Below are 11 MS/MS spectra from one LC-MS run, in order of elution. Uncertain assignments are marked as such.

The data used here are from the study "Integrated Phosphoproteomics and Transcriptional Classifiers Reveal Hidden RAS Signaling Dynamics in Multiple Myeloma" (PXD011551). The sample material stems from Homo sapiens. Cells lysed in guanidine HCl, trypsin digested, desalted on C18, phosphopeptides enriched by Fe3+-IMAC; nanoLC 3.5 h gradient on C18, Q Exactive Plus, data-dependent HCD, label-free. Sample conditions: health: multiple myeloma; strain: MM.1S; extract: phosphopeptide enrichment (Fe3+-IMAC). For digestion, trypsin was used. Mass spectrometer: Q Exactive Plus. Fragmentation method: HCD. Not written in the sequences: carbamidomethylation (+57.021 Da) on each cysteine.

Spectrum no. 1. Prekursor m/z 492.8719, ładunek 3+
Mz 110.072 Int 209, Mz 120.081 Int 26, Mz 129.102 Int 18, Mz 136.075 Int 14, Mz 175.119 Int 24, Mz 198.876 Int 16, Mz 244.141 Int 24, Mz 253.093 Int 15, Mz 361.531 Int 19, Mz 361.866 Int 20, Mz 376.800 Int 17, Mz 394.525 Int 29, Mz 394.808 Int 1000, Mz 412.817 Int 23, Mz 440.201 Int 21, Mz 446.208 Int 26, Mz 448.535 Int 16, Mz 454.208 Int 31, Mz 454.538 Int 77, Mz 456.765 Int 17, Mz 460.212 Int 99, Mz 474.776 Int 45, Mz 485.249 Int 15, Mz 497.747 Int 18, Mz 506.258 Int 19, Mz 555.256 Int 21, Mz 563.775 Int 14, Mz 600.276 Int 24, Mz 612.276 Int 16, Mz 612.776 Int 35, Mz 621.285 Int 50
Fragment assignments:
y1 +R: 175.119
y7 2+: 555.256
b2 +HD: 253.093
y2-H3PO4: 244.141
y7-H3PO4 2+: 506.258
y8-H3PO4 2+: 563.775
y9-H3PO4 2+: 621.285
p-H3PO4 3+: 460.212
int YYRE: 612.276
immonium H: 110.072
immonium Y: 136.075
Best match: HDDYYRERS[Phospho]R
ID confidence: 99%
Modifications: phosphorylation on S9
Formula: C58H86N21O23P
Cleavages seen: 3 of 9
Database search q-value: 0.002
Taxon: Homo sapiens

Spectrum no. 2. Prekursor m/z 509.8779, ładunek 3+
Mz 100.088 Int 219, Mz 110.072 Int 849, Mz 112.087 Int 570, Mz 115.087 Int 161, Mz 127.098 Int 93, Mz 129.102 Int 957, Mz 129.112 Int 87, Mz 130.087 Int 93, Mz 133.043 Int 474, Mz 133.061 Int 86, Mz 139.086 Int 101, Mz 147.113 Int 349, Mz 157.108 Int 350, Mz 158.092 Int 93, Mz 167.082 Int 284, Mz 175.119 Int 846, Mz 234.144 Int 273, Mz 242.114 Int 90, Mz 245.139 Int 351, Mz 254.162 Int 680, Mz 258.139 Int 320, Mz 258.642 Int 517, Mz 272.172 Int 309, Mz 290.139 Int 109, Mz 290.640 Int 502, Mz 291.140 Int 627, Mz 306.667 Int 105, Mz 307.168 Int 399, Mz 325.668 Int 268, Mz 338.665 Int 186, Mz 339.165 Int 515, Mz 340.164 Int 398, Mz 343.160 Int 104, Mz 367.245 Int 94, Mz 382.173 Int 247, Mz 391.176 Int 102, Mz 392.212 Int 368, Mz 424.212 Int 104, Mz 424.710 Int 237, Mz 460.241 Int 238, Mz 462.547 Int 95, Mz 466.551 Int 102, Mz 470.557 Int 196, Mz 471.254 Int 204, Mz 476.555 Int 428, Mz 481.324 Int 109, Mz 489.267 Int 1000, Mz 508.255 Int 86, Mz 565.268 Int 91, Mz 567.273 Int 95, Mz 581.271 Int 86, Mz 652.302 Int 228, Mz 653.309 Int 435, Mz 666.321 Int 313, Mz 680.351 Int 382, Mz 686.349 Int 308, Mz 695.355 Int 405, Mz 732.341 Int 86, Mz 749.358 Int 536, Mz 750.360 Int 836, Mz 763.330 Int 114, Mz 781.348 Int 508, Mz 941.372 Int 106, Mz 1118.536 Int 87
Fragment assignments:
y1 +K: 147.113
y2 +S: 234.144
y4 +SA: 392.212
y5 +P: 489.267
y5 2+: 245.139
b2 +RP: 254.162
b3 +I: 367.245
y1-H2O: 129.102
y1-NH3: 130.087
y5-H2O: 471.254
b3-H2O 2+: 175.119
b6-H3PO4: 666.321
b7-H3PO4: 781.348
b7-H3PO4 2+: 391.176
b8-H3PO4: 941.372
a1: 129.112
int PSAS: 343.160
immonium R-NH3: 112.087
immonium C(cam): 133.043
Best match: RPIS[Phospho]DDDCPSASK
ID confidence: 99%
Modifications: phosphorylation on S4
Formula: C57H95N18O27PS
Cleavages seen: 6 of 12
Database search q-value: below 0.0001
Taxon: Homo sapiens

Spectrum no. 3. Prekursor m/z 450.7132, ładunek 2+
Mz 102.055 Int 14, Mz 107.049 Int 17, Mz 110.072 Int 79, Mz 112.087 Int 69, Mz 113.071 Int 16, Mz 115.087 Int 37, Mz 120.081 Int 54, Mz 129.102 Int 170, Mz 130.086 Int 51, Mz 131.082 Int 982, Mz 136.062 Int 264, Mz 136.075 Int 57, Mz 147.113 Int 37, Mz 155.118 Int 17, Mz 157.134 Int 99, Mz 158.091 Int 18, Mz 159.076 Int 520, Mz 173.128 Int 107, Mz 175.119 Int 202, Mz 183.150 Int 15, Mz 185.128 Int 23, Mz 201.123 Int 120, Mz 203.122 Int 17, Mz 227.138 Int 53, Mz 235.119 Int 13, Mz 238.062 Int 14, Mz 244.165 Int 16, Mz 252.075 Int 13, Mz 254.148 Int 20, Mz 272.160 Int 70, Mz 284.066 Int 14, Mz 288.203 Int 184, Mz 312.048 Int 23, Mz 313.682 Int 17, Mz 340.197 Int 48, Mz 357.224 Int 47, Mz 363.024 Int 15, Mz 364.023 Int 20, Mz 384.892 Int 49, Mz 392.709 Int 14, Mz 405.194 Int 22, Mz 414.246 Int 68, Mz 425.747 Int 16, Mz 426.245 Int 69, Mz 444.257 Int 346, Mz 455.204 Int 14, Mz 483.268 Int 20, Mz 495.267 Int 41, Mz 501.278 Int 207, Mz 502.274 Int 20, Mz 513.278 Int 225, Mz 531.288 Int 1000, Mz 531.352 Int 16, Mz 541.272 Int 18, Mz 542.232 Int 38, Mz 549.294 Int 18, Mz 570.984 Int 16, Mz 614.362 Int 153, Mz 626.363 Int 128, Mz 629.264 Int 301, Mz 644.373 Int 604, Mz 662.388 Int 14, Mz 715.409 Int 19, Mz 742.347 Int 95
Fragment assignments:
y1 +R: 175.119
y2 +L: 288.203
y3 +S[Phospho]: 455.204
y4 +S: 542.232
y5 +S: 629.264
y6 +L: 742.347
b2 +SA: 159.076
b3 +L: 272.160
y1-NH3: 158.091
y3-H3PO4: 357.224
y4-H3PO4: 444.257
y5-H3PO4: 531.288
y6-H3PO4: 644.373
y7-H3PO4: 715.409
b3-H2O: 254.148
a2: 131.082
a3: 244.165
int AL-CO: 157.134
int LS-CO: 173.128
int AL: 185.128
int LS: 201.123
immonium R-NH3: 112.087
Best match: SALSSS[Phospho]LR
ID confidence: 98%
Modifications: phosphorylation on S6
Formula: C33H62N11O16P
Cleavages seen: 6 of 7
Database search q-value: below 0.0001
Taxon: Homo sapiens

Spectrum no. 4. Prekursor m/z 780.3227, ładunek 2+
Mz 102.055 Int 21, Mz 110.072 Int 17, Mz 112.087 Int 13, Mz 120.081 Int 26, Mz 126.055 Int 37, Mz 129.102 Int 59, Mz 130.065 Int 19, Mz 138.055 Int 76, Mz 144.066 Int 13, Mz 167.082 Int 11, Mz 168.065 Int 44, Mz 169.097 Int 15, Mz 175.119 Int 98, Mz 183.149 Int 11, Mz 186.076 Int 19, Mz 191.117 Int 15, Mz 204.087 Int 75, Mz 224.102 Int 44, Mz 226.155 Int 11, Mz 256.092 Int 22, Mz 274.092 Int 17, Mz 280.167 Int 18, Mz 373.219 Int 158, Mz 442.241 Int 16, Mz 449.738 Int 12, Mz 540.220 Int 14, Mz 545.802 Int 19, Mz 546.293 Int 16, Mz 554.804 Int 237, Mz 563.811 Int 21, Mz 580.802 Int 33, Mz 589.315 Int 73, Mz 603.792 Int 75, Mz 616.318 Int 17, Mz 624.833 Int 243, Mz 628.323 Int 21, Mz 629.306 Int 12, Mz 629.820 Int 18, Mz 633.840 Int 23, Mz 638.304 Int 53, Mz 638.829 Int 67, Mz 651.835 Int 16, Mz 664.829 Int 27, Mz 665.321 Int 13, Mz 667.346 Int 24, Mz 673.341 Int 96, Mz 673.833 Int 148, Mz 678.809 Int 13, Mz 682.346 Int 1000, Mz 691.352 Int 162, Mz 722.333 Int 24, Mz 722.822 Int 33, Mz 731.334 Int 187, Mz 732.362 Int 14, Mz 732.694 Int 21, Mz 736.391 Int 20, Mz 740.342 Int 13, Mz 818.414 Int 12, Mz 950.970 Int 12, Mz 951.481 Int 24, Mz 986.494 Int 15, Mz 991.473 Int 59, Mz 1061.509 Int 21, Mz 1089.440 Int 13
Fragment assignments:
y1 +R: 175.119
y3 +PT: 373.219
y4 +S[Phospho]: 540.220
y9 2+: 603.792
y4-H3PO4: 442.241
y5-H3PO4: 628.323
y7-H3PO4 2+: 449.738
y9-H3PO4 2+: 554.804
y10-H3PO4 2+: 638.304
b3-H3PO4: 256.092
b9-H3PO4: 1089.440
p-H3PO4 2+: 731.334
immonium R-NH3: 112.087
Best match: DAS[Phospho]PINRWS[Phospho]PTR
ID confidence: 99%
Modifications: phosphorylation on S3 and phosphorylation on S9
Formula: C60H96N20O25P2
Cleavages seen: 4 of 11
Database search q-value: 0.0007
Taxon: Homo sapiens

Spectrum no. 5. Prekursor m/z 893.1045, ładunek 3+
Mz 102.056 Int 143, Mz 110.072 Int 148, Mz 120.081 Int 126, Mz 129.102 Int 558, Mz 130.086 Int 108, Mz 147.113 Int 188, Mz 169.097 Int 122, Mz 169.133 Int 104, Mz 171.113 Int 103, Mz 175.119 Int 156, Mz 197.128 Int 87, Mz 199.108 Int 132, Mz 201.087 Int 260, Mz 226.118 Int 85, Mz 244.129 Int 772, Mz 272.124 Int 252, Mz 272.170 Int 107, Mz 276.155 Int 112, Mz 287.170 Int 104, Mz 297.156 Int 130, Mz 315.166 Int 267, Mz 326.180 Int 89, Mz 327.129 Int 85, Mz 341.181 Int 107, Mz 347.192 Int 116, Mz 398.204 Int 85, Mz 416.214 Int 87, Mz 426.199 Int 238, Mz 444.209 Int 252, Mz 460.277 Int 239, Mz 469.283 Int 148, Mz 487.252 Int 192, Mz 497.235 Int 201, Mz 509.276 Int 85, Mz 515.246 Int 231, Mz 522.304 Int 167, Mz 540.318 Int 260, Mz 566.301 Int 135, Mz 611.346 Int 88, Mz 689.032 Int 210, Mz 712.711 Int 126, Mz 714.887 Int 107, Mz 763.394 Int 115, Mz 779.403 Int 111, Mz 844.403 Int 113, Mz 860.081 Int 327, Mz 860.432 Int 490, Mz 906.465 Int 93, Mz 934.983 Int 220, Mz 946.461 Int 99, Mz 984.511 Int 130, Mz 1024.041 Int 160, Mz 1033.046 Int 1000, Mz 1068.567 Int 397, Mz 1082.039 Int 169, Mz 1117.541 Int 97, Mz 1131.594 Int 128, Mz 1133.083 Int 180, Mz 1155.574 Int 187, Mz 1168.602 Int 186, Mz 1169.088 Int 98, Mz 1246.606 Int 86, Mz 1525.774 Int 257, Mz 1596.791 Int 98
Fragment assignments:
y1 +K: 147.113
y2 +E: 276.155
y3 +A: 347.192
y4 +L: 460.277
y10: 1131.594
y10 2+: 566.301
y11 +D: 1246.606
y20 2+: 1082.039
y21 2+ +A: 1117.541
b3 +SGV: 244.129
b4 +A: 315.166
b5 +E: 444.209
b6 +A: 515.246
y1-H2O: 129.102
y1-NH3: 130.086
y14-H3PO4: 1525.774
y14-H3PO4 2+: 763.394
y17-H3PO4 2+: 906.465
y18-H3PO4 2+: 934.983
y19-H3PO4 2+: 984.511
y20-H3PO4 2+: 1033.046
y21-H3PO4 2+: 1068.567
y22-H3PO4 2+: 1133.083
y23-H3PO4 2+: 1168.602
b3-H2O: 226.118
b4-H2O: 297.156
b5-H2O: 426.199
b6-H2O: 497.235
a4: 287.170
a5: 416.214
a6: 487.252
int AP: 169.097
int PV-CO: 169.133
int VA: 171.113
int PV: 197.128
int AE: 201.087
int AEA: 272.124
int PVGS: 341.181
int PVGSKA: 540.318
immonium E: 102.056
Best match: SGVAEAPVGSKAPS[Phospho]IDGKEELDLAEK
ID confidence: 98%
Modifications: phosphorylation on S14
Formula: C111H186N29O45P
Cleavages seen: 10 of 25
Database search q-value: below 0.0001
Taxon: Homo sapiens

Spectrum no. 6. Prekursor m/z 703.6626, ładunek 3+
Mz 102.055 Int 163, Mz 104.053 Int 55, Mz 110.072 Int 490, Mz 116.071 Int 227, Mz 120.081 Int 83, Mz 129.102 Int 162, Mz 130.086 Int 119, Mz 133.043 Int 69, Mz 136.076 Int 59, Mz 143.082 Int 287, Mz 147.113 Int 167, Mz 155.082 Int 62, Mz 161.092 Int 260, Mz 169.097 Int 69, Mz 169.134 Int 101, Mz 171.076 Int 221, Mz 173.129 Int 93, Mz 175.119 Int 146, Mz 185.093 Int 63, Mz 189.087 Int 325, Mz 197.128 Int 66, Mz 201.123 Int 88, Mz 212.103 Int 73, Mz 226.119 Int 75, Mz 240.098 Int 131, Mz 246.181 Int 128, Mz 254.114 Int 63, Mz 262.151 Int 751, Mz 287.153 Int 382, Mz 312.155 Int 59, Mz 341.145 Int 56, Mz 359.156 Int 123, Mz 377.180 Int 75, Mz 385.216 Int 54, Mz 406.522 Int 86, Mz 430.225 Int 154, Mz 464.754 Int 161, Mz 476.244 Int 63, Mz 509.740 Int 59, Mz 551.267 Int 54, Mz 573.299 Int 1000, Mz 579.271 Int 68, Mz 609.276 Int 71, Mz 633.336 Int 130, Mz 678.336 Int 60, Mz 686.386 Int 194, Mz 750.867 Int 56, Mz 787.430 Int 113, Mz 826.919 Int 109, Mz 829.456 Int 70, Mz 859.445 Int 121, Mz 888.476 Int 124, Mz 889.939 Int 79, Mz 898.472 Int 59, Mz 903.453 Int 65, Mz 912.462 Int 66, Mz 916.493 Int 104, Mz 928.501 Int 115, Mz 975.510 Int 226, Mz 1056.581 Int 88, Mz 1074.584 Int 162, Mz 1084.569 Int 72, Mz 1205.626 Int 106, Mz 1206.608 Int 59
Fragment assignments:
y1 +R: 175.119
y2 +S: 262.151
y3 +D: 377.180
y4 +V: 476.244
y5 +P: 573.299
y5 2+: 287.153
y6 +L: 686.386
y7 +T: 787.430
y8 +T: 888.476
y9 +S: 975.510
y10 +V: 1074.584
y11 +M: 1205.626
y15 2+: 826.919
b2 +ST: 189.087
y7-H2O 2+: 385.216
y10-H2O: 1056.581
b2-H2O: 171.076
b4-H3PO4: 359.156
a2: 161.092
int PV-CO: 169.134
int PV: 197.128
int PN: 212.103
int PVD: 312.155
int PNVHM: 579.271
int PNVHMV: 678.336
immonium M: 104.053
immonium H: 110.072
Best match: STST[Phospho]PNVHMVSTTLPVDSR
ID confidence: 65%
Not ruled out: STS[Phospho]TPNVHMVSTTLPVDSR (prob. 25%)
These differ only in where the modification sits.
Taxon: Homo sapiens

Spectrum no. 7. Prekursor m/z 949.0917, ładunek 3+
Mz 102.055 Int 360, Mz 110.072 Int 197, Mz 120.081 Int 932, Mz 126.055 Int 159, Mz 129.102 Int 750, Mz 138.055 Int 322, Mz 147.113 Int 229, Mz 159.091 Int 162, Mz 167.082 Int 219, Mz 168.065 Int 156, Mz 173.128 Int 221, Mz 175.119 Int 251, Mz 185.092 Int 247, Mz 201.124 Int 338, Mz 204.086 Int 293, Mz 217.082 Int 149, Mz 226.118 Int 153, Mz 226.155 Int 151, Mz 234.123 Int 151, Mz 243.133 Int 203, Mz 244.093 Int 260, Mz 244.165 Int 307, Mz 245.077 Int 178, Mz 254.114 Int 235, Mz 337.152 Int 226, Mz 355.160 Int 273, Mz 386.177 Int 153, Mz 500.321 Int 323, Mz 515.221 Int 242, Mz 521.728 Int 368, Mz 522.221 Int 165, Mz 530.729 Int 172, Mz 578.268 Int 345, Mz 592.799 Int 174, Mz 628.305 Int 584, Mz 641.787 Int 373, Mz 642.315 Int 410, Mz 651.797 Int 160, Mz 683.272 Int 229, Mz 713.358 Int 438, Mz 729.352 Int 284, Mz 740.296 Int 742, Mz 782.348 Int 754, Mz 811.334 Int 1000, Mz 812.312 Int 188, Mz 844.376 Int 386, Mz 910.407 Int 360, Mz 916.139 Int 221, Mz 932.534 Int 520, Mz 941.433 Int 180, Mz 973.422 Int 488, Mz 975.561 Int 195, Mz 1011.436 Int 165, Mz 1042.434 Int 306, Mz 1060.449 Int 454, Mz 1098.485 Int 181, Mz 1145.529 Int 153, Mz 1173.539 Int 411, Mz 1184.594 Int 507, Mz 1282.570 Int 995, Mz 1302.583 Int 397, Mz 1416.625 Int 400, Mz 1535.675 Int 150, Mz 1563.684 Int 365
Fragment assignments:
y1 +K: 147.113
y2 +P: 244.165
y6: 683.272
y7 +G: 740.296
y8 +A: 811.334
y9 +V: 910.407
y11 +ST: 1098.485
y13 +PS: 1282.570
y13 2+: 641.787
b3 +RND: 386.177
b4 +E: 515.221
b5 +I: 628.305
b6 +T: 729.352
b7 +D: 844.376
b8 +E: 973.422
b9 +S: 1060.449
b9 2+: 530.729
b10 +L: 1173.539
b11 +E: 1302.583
b11 2+: 651.797
b12 +N: 1416.625
b13 +F: 1563.684
b13 2+: 782.348
y1-H2O: 129.102
y2-H2O: 226.155
y7-H3PO4: 642.315
y8-H3PO4: 713.358
y13-H3PO4: 1184.594
y13-H3PO4 2+: 592.799
b9-H2O: 1042.434
b9-H2O 2+: 521.728
b9-NH3 2+: 522.221
b10-H2O 2+: 578.268
int PS-H2O: 167.082
int SL-CO: 173.128
int PS: 185.092
int SL: 201.124
int TD: 217.082
int EI: 243.133
int EN: 244.093
int DE: 245.077
immonium E: 102.055
immonium F: 120.081
Best match: RNDEITDESLENFPSSTVAGGSQS[Phospho]PK
ID confidence: 85%
Not ruled out: RNDEITDESLENFPSSTVAGGS[Phospho]QSPK (prob. 10%)
These differ only in where the modification sits.
Modifications: phosphorylation on S24
Formula: C114H182N33O50P
Cleavages seen: 18 of 25
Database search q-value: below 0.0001
Taxon: Homo sapiens

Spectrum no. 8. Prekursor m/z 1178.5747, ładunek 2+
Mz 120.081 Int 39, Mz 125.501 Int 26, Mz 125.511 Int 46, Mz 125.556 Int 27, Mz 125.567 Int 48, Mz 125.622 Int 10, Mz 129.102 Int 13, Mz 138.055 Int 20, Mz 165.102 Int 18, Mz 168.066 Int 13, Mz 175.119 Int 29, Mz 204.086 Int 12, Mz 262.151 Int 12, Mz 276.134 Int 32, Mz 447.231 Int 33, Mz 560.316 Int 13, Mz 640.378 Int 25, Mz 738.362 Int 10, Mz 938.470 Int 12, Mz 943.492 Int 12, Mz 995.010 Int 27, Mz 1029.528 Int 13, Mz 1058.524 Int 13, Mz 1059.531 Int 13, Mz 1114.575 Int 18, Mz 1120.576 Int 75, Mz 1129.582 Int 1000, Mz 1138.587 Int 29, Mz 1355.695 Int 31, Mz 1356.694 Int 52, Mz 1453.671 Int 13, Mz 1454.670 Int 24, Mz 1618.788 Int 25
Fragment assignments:
y1 +R: 175.119
y16: 1618.788
y18 2+ +TR: 938.470
y19 2+ +L: 995.010
b6: 738.362
y20-H3PO4 2+: 1029.528
b6-H3PO4: 640.378
p-H3PO4 2+: 1129.582
Best match: SIS[Phospho]LTRPGSSSLSSGPNSILCR
ID confidence: 45%
Not ruled out: S[Phospho]ISLTRPGSSSLSSGPNSILCR (prob. 15%); other (prob. 40%)
These differ only in where the modification sits.

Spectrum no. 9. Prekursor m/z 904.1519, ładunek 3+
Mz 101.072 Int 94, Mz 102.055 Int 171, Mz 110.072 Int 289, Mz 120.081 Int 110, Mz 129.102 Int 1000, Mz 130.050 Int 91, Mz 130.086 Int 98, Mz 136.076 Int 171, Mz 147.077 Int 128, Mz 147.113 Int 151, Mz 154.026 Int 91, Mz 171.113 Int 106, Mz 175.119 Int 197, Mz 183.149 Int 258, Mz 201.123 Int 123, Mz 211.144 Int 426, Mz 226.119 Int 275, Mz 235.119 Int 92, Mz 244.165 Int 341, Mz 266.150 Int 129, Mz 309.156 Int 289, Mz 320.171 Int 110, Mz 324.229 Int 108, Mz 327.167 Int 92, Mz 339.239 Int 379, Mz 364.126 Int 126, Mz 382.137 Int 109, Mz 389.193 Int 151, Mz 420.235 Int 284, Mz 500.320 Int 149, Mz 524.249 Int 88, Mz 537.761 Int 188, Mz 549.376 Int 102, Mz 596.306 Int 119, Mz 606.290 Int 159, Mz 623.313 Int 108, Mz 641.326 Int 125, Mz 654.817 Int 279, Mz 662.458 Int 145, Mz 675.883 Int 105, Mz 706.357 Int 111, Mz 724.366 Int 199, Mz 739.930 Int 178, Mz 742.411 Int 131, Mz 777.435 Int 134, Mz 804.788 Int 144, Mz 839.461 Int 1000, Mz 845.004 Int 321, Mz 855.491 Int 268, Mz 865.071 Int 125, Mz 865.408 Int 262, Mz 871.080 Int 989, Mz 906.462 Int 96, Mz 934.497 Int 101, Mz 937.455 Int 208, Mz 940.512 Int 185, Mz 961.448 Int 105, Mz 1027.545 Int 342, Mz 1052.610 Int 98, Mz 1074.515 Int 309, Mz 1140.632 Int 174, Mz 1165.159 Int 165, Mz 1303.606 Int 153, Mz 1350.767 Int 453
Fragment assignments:
y1 +K: 147.113
y2 +P: 244.165
y7: 742.411
y8 +P: 839.461
y8 2+: 420.235
y9 +T: 940.512
y10 +S: 1027.545
y11 +I: 1140.632
y13 +PL: 1350.767
y13 2+: 675.883
y14 2+ +K: 739.930
y16 2+ +PI: 845.004
y20 2+: 1052.610
y22 2+ +PQ: 1165.159
b2 +IS: 201.123
b3 +T[Phospho]: 382.137
y1-H2O: 129.102
y1-NH3: 130.086
b3-H2O: 364.126
b7-H3PO4: 724.366
int PQT-H2O: 309.156
int PLI: 324.229
int PQT: 327.167
int PIK: 339.239
int PIKPL: 549.376
int PPVSSQ: 596.306
int PQTNTV: 641.326
int PIKPLI: 662.458
immonium Q: 101.072
Best match: IST[Phospho]PQTNTVPIKPLISTPPVSSQPK
ID confidence: 95%
Not ruled out: IS[Phospho]TPQTNTVPIKPLISTPPVSSQPK (prob. 5%)
These differ only in where the modification sits.
Modifications: phosphorylation on T3
Formula: C118H201N30O40P
Cleavages seen: 13 of 24
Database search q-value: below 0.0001
Taxon: Homo sapiens

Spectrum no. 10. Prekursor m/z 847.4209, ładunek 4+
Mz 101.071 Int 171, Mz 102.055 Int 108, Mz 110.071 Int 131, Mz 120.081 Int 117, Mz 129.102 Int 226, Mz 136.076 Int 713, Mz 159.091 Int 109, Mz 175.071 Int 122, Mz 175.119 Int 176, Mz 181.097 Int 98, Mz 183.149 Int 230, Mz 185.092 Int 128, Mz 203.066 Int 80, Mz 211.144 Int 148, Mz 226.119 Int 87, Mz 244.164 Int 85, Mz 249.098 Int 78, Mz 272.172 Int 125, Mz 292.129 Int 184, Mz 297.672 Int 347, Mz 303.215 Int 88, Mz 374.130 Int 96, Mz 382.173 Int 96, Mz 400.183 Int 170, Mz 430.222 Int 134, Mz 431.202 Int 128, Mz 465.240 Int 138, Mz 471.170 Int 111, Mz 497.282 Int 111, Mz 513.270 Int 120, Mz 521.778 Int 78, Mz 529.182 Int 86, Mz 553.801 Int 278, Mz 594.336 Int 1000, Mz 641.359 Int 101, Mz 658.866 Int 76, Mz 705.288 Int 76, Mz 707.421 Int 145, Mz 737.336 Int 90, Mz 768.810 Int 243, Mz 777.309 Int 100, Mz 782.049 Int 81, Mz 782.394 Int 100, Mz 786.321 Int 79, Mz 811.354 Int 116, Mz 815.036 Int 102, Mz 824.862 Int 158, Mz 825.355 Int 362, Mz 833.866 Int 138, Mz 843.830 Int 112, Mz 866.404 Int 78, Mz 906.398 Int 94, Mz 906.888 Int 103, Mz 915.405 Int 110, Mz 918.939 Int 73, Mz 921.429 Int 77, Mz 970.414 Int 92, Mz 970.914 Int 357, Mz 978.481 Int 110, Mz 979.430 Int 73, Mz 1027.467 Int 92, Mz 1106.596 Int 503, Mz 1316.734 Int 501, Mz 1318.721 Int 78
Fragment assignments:
y1 +R: 175.119
y2 +P: 272.172
y4 +PQ: 497.282
y5 +P: 594.336
y5 2+: 297.672
y6 +I: 707.421
y10: 1106.596
y10 2+: 553.801
y12 +PL: 1316.734
y12 2+: 658.866
b16 2+: 833.866
b17 2+ +Y: 915.405
b18 2+ +Q: 979.430
b2-NH3: 249.098
b4-NH3: 529.182
b15-NH3 2+: 768.810
b16-H2O 2+: 824.862
b16-NH3 2+: 825.355
b17-H3PO4 2+: 866.404
b17-H2O 2+: 906.398
b17-NH3 2+: 906.888
b18-H2O 2+: 970.414
b18-NH3 2+: 970.914
a1: 101.071
int SS: 175.071
int LP-CO: 183.149
int PS: 185.092
int LP: 211.144
int PQ: 226.119
int YQ: 292.129
int PSSQ: 400.183
int PSSQI: 513.270
immonium E: 102.055
immonium H: 110.071
immonium Y: 136.076
Best match: QHS[Phospho]LPSSEHLGADGGLYQIPLPSSQIPPQPR
ID confidence: 65%
Not ruled out: QHSLPSSEHLGADGGLY[Phospho]QIPLPSSQIPPQPR (prob. 10%); QHSLPS[Phospho]SEHLGADGGLYQIPLPSSQIPPQPR (prob. 5%); QHSLPSS[Phospho]EHLGADGGLYQIPLPSSQIPPQPR (prob. 5%)
These differ only in where the modification sits.
Taxon: Homo sapiens

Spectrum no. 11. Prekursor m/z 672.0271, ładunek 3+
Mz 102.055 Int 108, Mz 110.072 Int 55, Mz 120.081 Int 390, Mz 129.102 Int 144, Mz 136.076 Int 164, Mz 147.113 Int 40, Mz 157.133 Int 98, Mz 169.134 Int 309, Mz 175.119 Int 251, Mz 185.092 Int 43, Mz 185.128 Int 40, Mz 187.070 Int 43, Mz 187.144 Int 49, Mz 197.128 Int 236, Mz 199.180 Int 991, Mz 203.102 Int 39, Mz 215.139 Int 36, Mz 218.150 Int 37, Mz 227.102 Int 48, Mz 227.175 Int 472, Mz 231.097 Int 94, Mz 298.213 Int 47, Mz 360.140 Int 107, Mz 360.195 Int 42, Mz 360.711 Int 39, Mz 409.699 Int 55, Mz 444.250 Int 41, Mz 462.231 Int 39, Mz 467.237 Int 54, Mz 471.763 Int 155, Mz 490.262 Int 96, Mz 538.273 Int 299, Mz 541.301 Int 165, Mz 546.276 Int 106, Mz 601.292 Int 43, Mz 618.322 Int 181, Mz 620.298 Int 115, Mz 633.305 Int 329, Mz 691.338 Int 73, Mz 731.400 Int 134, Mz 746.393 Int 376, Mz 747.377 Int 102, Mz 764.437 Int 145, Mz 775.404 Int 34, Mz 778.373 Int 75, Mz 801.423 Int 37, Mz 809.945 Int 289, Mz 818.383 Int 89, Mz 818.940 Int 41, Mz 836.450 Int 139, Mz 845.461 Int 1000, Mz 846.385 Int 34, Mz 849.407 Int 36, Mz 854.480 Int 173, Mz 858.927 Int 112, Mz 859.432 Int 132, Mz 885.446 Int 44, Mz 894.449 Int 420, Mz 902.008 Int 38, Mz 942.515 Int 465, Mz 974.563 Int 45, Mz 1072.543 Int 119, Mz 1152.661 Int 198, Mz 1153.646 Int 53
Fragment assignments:
y1 +R: 175.119
y3 +AN: 360.195
y4 +W: 546.276
y5 +S: 633.305
y6 +L: 746.393
y7 +V: 845.461
y8 +P: 942.515
y8 2+: 471.763
y10 +PL: 1152.661
y15 2+: 858.927
y16 2+ +A: 894.449
b2 +II: 227.175
b3 +A: 298.213
b10: 1072.543
y15-H3PO4 2+: 809.945
y16-H2O 2+: 885.446
y17-H3PO4 2+: 902.008
b8-H3PO4: 764.437
b15-H2O 2+: 818.940
a2: 199.180
int IA-CO: 157.133
int PV-CO: 169.134
int PS: 185.092
int IA: 185.128
int PV: 197.128
y15 2+ 13C: 859.432
Best match: IIAPSRGS[Phospho]PLPVLSWANR
ID confidence: 90%
Not ruled out: IIAPS[Phospho]RGSPLPVLSWANR (prob. 10%)
These differ only in where the modification sits.
Modifications: phosphorylation on S8
Formula: C88H145N26O26P
Cleavages seen: 10 of 17
Taxon: Homo sapiens